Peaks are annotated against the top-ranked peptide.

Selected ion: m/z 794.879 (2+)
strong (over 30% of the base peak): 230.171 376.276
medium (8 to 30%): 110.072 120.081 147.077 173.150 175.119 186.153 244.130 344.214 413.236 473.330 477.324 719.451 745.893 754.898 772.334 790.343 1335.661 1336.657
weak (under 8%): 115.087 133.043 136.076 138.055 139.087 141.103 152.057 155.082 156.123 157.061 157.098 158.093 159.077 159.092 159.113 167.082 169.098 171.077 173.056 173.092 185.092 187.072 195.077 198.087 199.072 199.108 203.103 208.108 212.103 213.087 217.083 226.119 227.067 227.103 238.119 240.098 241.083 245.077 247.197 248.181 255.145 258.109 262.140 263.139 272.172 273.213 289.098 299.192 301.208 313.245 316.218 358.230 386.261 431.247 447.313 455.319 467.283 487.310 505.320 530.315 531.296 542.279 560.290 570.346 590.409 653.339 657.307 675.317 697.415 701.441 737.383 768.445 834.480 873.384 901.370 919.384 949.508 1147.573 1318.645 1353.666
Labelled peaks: 230.171 = tag ion | 376.276 = y1 | 745.893 = prec-H3PO4 2+ | 344.214 = b1 | 477.324 = y2 | 719.451 = y4 | 772.334 = b5-H3PO4 | 413.236 = b2-H3PO4 | 657.307 = b4-H3PO4 | 316.218 = a1 | 834.480 = y5 | 590.409 = y3 | 901.370 = b6-H3PO4 | 701.441 = y4-H2O | 949.508 = y6 | 542.279 = b3-H3PO4 | 1147.573 = y8-H3PO4
Peptide call: [TMT6plex]-NS[Phospho]EDDELTK[TMT6plex], probability 0.99
Mods: a TMT 6/10/11-plex tag on the N-terminus, phosphorylation on S2 and a TMT 6/10/11-plex tag on K9
Formula: C57[13C]8H108N13[15N]2O28P
Calculated monoisotopic mass: 1587.7435 Da
Backbone bonds with an ion: 7 of 8
Observed mass: 1587.743 Da

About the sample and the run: Source organism: Mus musculus. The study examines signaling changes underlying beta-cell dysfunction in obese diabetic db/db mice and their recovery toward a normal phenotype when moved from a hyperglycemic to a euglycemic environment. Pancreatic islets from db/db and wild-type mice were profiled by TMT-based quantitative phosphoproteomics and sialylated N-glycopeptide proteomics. The sample: strain: C57BL/6J; material: pancreatic islets.